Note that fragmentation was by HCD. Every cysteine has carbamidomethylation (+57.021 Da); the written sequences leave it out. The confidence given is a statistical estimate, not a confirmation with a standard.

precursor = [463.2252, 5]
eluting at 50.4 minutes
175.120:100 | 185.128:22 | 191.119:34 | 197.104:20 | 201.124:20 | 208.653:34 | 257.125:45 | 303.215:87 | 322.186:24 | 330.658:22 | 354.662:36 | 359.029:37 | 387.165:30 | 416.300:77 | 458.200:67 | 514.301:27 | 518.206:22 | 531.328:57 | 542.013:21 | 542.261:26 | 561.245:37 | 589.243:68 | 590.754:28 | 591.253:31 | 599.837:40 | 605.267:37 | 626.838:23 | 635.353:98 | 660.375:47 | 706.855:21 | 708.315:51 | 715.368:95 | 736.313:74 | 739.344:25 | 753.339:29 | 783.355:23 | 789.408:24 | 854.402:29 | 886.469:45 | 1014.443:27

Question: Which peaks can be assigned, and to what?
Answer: y1 +R (175.120), y2 +K (303.215), y3 +L (416.300), y3²⁺ (208.653), y4 +D (531.328), y5 +E (660.375), y6 +E (789.408), y7 +P (886.469), y10²⁺ +GRV (599.837), y11²⁺ +A (635.353), y12²⁺ +C (715.368), b5 (605.267), b6 +M (736.313), y4-NH3 (514.301), y11-NH3²⁺ (626.838), y12-NH3²⁺ (706.855), b13-H2O²⁺ (753.339), a2 (191.119), a6 (708.315), int(DRD) (387.165), int(ADRD) (458.200), int(DRDM) (518.206)

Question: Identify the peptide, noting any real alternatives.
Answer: FADRDMFCAGRVPEEDLKR - 99%

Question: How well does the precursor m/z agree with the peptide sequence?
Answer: The expected m/z is 463.2240, making the error +2.5 ppm.

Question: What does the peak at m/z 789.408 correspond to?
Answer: The peak at m/z 789.408 is y6: the last 6 residues (EEDLKR), charge 1+.